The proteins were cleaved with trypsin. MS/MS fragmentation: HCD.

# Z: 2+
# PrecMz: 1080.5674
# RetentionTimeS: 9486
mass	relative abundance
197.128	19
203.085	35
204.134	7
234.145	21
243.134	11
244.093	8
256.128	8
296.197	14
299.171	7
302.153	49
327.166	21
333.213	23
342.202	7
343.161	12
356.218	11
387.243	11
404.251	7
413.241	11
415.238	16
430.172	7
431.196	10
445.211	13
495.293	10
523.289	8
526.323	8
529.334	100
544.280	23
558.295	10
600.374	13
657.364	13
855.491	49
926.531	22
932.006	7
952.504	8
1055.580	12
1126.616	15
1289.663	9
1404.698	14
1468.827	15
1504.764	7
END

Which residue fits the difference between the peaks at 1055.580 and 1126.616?
The distance between the peaks is 71.036, which fits the residue mass of alanine (A), 71.037.

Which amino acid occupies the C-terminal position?
Lysine, K.

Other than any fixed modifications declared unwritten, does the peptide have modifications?
No reportable modification.

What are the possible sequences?
MAVIELVDYAEAPSAAPVVSK
How sure: 0.99

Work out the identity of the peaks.
197.128 is internal-PV, 203.085 is b2, 234.145 is y2, 243.134 is internal-IE, 256.128 is internal-APS, 296.197 is internal-PVV, 302.153 is b3, 327.166 is internal-APSA, 333.213 is y3, 342.202 is internal-VIE, 356.218 is internal-IEL, 387.243 is a4, 413.241 is internal-AVIE, 415.238 is b4, 523.289 is internal-PSAAPV, 529.334 is y5, 544.280 is b5, 600.374 is y6, 657.364 is b6, 855.491 is y9, 926.531 is y10, 1055.580 is y11, 1126.616 is y12, 1289.663 is y13, 1404.698 is y14

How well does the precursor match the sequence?
Since the calculated m/z is 1080.5665, the error works out to +0.9 ppm.

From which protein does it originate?
Large ribosomal subunit protein bL17 (rplQ, Q8KAJ9), residues 110 to 130.

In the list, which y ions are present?
y2, y3, y5, y6, y9, y10, y11, y12, y13 and y14.

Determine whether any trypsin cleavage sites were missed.
None were missed.